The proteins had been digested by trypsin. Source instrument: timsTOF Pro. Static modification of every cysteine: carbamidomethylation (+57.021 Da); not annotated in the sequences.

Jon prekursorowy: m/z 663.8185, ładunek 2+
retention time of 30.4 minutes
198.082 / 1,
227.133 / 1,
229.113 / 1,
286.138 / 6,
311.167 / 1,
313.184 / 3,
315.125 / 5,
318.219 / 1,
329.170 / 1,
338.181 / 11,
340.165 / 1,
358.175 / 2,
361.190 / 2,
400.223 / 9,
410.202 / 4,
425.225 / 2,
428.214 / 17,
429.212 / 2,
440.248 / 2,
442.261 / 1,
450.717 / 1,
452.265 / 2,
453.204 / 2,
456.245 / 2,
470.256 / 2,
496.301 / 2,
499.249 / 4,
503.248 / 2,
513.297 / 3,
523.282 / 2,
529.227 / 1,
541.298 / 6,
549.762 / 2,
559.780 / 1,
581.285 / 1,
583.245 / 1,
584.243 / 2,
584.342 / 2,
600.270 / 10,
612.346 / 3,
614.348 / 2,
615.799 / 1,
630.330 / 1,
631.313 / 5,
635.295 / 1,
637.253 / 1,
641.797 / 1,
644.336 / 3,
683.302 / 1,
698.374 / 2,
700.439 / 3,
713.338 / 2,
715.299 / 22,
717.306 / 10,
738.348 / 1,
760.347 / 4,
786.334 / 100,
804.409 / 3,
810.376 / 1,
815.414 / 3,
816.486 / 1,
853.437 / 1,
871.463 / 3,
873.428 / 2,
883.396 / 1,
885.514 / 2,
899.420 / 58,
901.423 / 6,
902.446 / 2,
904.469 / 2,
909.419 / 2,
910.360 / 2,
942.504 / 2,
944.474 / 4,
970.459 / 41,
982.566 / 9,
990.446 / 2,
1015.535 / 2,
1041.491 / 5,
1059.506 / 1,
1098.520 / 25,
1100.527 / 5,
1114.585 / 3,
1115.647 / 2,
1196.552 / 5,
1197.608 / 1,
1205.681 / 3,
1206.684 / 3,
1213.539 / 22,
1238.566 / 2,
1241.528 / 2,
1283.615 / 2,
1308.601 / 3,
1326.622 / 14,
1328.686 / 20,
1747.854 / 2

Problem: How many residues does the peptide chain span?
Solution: 12 residues in total.

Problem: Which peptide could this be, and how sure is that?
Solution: IDGAAIADFDYR, probability 0.99

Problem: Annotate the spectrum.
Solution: 229.11: b2+; 286.14: b3+; 313.18: internal-GAAI; 338.18: y2+; 410.20: b5-H2O+; 428.21: b5+; 453.20: y3+; 513.30: a6+; 523.28: b6-H2O+; 541.30: b6+; 549.76: y10++; 583.25: y4-NH3+; 600.27: y4+; 715.30: y5+; 786.33: y6+; 899.42: y7+; 970.46: y8+; 1041.49: y9+; 1098.52: y10+; 1213.54: y11+; 1326.62: p+